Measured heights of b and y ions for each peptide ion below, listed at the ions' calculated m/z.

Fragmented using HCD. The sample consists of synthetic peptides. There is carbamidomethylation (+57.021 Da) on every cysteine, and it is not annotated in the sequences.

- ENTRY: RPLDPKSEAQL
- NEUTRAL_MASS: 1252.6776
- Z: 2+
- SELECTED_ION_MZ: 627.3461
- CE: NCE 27
#mz	relative abundance	label
254.161	0.03	b2+
260.160	0.12	y2+
331.198	0.03	y3+
367.245	0.03	b3+
460.240	0.02	y4+
462.251	0.03	b8++
482.272	1.00	b4+
497.769	0.08	b9++
547.272	0.03	y5+
561.799	0.51	b10++
579.325	0.02	b5+
707.420	0.11	b6+
772.420	0.63	y7+
794.452	0.04	b7+
887.447	0.01	y8+
923.495	0.11	b8+
994.532	0.22	b9+
1097.584	0.04	y10+

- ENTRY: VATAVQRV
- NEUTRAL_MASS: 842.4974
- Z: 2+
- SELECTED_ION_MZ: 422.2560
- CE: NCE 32
#mz	relative abundance	label
118.086	0.25	y1+
171.113	0.40	b2+
251.161	0.06	y4++
272.160	0.12	b3+
274.187	0.06	y2+
337.203	0.07	y6++
363.716	0.26	b7++
402.246	0.39	y3+
501.314	0.67	y4+
572.352	0.57	y5+
673.399	1.00	y6+
726.426	0.17	b7+
744.436	0.48	y7+

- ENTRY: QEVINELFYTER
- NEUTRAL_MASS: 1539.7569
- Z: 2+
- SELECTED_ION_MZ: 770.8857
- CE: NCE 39
#mz	relative abundance	label
175.119	0.79	y1+
258.108	0.73	b2+
304.162	0.15	y2+
357.177	1.00	b3+
405.209	0.21	y3+
470.261	0.07	b4+
568.273	0.37	y4+
715.341	0.53	y5+
828.425	0.56	y6+
957.468	0.35	y7+
1071.510	0.81	y8+
1184.595	0.54	y9+
1283.663	0.32	y10+
1412.706	0.05	y11+

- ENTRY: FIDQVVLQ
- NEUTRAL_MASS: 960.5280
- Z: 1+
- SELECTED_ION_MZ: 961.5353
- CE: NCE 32
#mz	relative abundance	label
147.076	0.17	y1+
260.160	0.19	y2+
261.160	0.72	b2+
376.187	0.43	b3+
504.245	0.67	b4+
603.314	1.00	b5+
702.382	0.26	b6+

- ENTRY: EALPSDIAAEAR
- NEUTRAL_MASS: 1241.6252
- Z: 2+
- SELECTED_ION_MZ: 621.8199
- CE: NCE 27
#mz	relative abundance	label
175.119	0.01	y1+
201.087	0.39	b2+
246.156	0.05	y2+
314.171	0.08	b3+
375.199	0.02	y3+
446.236	0.06	y4+
465.238	1.00	y9++
517.273	0.17	y5+
521.780	0.19	y10++
630.357	0.09	y6+
745.384	0.09	y7+
832.416	0.15	y8+
929.469	0.92	y9+
1042.553	0.03	y10+

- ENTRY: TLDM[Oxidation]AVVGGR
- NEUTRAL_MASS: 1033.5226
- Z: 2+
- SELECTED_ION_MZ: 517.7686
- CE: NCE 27
#mz	relative abundance	label
175.119	0.05	y1+
215.139	0.34	b2+
232.140	0.04	y2+
289.162	0.32	y3+
330.166	0.15	b3+
353.189	0.03	y7++
388.230	0.46	y4+
410.703	0.21	y8++
467.245	0.10	y9++
477.201	0.06	b4+
487.299	0.32	y5+
548.238	0.07	b5+
558.336	0.40	y6+
647.307	0.06	b6+
705.371	0.21	y7+
746.375	0.02	b7+
803.397	0.02	b8+
820.398	1.00	y8+
933.482	0.02	y9+

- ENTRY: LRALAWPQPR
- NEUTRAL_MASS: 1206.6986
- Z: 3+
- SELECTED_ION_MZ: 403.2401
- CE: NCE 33
#mz	relative abundance	label
175.119	0.11	y1+
249.145	0.21	y4++
270.192	0.04	b2+
272.172	0.34	y2+
341.230	0.05	b3+
356.219	0.02	b6++
400.230	0.14	y3+
454.314	0.16	b4+
497.283	1.00	y4+
525.351	0.64	b5+
711.430	0.12	b6+

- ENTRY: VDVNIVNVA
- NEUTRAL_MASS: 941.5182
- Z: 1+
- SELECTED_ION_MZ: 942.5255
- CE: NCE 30
#mz	relative abundance	label
215.103	0.21	b2+
303.166	0.03	y3+
314.171	0.33	b3+
428.214	0.97	b4+
541.298	1.00	b5+
640.366	0.18	b6+
754.409	0.27	b7+
853.478	0.19	b8+

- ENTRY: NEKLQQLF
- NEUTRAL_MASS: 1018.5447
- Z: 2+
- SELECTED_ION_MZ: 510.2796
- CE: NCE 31
#mz	relative abundance	label
166.086	1.00	y1+
244.093	0.24	b2+
279.170	0.38	y2+
307.169	0.11	b5++
371.198	0.40	b6++
372.188	0.07	b3+
407.229	0.05	y3+
427.740	0.04	b7++
485.272	0.21	b4+
613.330	0.40	b5+
741.389	0.89	b6+
776.466	0.21	y6+
854.473	0.16	b7+
905.509	0.03	y7+